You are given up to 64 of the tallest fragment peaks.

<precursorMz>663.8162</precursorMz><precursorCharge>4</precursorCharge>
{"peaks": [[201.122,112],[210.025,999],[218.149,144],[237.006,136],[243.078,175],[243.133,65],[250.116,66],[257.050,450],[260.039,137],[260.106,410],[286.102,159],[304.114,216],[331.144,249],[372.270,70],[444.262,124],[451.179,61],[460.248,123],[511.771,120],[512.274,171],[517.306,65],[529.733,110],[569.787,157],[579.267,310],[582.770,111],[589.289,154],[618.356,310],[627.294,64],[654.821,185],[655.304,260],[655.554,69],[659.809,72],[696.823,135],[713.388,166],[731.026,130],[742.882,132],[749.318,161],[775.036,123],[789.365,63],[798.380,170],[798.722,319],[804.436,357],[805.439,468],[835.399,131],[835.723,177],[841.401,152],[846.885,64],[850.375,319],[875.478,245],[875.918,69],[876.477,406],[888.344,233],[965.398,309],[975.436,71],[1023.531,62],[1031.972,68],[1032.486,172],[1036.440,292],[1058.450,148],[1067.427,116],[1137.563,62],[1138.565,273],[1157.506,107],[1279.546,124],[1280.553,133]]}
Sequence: MQAMKLEKDNAIDKADTC[Carbamidomethyl]ENQAK
Match probability: 99%
PTMs: carbamidomethylation on C18
Theoretical neutral mass: 2651.2353 Da
Mass error: +0.1 ppm
Intensity explained: 32%
Bond coverage: 17 of 22
Protein: Tropomyosin-2 (Tm2, P09491)
Location: 8-30
Protein's organism: Drosophila melanogaster
Measured neutral mass: 2651.236 Da
Order not fixed by the main ion series: M1-Q2, E7-K8, N10-A11, N20-Q21, A22-K23
Assignments: {"b_2": 260.106, "y_7": 850.375, "y_8": 965.398, "y_9": 1036.440, "b_3": 331.144, "b_2-NH3": 243.078, "b_18++": 1032.486, "y_21+++": 798.380, "y_6": 749.318, "y_5": 589.289, "y_2": 218.149, "y_12++": 696.823, "y_11 isotope": 1280.553, "y_19+++": 731.026, "internal AMKL": 444.262, "y_11": 1279.546, "y_4": 460.248, "y_2-NH3": 201.122, "y_10++": 582.770, "y_17++": 975.436, "y_18++": 1031.972, "y_15++": 846.885, "y_14++": 789.365}

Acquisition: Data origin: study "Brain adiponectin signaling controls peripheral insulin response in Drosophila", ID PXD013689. The biological material was derived from Drosophila melanogaster. Sample conditions: material: whole larvae lysate; extract: anti-Myc immunoprecipitation. Digestion protease: trypsin. The measurements were made on Q Exactive.